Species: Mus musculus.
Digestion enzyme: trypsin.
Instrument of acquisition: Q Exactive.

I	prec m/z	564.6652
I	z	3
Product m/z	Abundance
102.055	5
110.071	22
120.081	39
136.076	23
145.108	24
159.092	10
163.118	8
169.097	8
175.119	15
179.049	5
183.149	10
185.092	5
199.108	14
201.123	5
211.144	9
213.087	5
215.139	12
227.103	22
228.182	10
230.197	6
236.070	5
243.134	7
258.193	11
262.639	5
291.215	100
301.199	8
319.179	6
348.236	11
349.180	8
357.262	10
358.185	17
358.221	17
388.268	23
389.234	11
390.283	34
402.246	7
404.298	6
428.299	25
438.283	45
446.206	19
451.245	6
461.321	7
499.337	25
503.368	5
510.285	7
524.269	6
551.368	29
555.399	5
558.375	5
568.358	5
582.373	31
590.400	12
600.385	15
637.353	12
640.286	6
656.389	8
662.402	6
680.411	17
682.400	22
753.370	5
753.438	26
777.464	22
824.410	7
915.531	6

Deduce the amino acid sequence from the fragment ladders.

Precursor m/z 564.6652 at 3+ works out to 1690.974 Da neutral mass.

The y ladder begins at 19.018 (water plus a proton) and is read from the C-terminus:
y1 291.215: +272.197 = K(+144.10)
y2 438.283: +147.068 = F
y3 551.368: +113.085 = L/I
y4 680.411: +129.043 = E
y5 777.464: +97.053 = P
Taking the last y ion from MH+ leaves 914.52 = residues not identified by this step

Reading the b ions from the N-terminus, with a proton (1.007) as the start:
b1 258.193: +257.186 = L/I with the terminal +144.10
b2 357.262: +99.069 = V
b3 428.299: +71.037 = A
b4 499.337: +71.038 = A
b5 600.385: +101.048 = T
b ion 915.531: +315.146 = residues not identified by this step

These steps get as far as (itraq4)-LVAAT[gap 315.146]PELFK(itraq4), leaving the gaps open. L is written for L/I.

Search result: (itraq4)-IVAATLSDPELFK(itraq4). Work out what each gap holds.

LSD accounts for the 315.146 gap (calc. 315.143).
The whole peptide comes to 1690.975 Da, against 1690.974 measured.

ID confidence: 99%
Identified fragments: 291.215 is y1 | 438.283 is y2 | 551.368 is y3 | 680.411 is y4 | 777.464 is y5 | 389.234 is y5 2+ | 258.193 is b1 | 357.262 is b2 | 428.299 is b3 | 499.337 is b4 | 600.385 is b5 | 915.531 is b8 | 662.402 is y4-H2O | 582.373 is b5-H2O | 230.197 is a1 | 185.092 is internal DP-CO | 199.108 is internal PE-CO | 201.123 is internal LS | 213.087 is internal DP | 215.139 is internal TL | 227.103 is internal PE | 243.134 is internal EL | 102.055 is imm. E | 120.081 is imm. F | 145.108 is tag ion